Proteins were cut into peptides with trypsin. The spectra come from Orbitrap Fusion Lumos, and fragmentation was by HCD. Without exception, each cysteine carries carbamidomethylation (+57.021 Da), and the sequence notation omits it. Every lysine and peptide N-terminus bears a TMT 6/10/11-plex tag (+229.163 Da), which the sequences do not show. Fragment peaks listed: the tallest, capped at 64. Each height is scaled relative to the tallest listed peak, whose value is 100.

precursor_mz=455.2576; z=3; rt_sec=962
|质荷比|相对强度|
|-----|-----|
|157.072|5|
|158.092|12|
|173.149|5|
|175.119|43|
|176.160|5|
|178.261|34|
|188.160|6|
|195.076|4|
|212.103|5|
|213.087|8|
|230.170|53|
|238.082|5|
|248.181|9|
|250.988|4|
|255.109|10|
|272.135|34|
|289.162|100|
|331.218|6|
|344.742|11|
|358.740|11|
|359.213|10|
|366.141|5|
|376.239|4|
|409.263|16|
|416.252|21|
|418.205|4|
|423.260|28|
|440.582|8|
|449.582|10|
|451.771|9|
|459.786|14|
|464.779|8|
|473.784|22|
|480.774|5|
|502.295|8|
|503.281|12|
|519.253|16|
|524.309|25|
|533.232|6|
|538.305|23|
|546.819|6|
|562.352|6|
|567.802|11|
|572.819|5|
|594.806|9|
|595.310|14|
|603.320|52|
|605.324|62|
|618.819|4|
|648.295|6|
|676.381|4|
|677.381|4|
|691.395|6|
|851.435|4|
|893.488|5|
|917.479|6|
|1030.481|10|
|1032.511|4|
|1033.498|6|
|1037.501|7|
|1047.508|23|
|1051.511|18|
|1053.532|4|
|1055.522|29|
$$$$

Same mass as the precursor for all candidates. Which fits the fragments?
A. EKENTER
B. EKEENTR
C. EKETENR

Option C.

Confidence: 99%
Peak assignments: 158.092 [y1-17], 175.119 [y1], 230.170 [tag ion], 272.135 [y2-17], 289.162 [y2], 331.218 [a1], 358.740 [b2^2], 359.213 [b1], 418.205 [y3], 423.260 [b3^2], 449.582 [p-17^3], 464.779 [b4-18^2], 473.784 [b4^2], 503.281 [y6^2], 519.253 [y4], 538.305 [b5^2], 648.295 [y5]